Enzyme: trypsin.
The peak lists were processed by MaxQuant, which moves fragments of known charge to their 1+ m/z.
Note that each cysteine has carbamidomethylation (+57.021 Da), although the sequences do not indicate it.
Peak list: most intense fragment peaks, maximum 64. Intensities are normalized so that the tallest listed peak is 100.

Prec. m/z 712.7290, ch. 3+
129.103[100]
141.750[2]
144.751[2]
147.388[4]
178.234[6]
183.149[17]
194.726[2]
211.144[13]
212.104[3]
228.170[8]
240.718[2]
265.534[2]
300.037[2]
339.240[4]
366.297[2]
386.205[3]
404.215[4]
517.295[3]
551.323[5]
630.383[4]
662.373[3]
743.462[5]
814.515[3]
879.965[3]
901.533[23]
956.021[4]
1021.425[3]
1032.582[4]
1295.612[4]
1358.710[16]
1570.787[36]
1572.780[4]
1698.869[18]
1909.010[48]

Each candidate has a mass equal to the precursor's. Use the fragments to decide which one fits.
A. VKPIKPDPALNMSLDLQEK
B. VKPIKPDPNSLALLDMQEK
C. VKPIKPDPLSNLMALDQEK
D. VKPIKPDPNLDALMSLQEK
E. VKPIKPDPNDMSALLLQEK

E, namely VKPIKPDPNDMSALLLQEK.

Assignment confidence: 99%
Fragment ions: 129.103: y1-H2O, 1909.010: y17, 1570.787: y14, 901.533: y8, 1698.869: y15, 1358.710: y12, 211.144: b2-NH3, 228.170: b2, 551.323: int(PIKPD), 743.462: y6, 339.240: int(KPI), 1032.582: y9, 630.383: y5, 404.215: y3, 814.515: y7, 517.295: y4, 386.205: y3-H2O, 212.104: int(PN)